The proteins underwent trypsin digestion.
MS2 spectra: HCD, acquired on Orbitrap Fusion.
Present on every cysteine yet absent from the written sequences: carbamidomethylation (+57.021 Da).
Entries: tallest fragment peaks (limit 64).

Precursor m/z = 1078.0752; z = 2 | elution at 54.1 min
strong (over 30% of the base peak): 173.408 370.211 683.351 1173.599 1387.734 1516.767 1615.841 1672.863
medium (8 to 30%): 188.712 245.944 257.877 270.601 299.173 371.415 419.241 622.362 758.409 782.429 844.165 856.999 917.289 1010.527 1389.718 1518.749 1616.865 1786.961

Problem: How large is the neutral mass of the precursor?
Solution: 2154.136 Da; that is (m/z − 1.00728) times 2.

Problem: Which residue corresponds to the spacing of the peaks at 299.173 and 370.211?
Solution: Spacing 71.038 -> alanine (A), residue mass 71.037.

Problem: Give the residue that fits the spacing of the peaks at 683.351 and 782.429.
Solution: The gap is 99.078, which matches valine (V), residue mass 99.068.

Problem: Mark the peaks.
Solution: 419.241 = y3, 683.351 = y5, 782.429 = y6, 1010.527 = y8, 1173.599 = y9, 1387.734 = y11, 1516.767 = y12, 1615.841 = y13, 1672.863 = y14, 299.173 = b3, 370.211 = b4, 622.362 = b7-NH3

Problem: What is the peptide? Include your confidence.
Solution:
- ALNALGVETIYDLVTYFPR, probability 99%

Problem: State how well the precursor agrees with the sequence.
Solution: The calculated m/z comes out at 1078.0753, for an error of -0.1 ppm.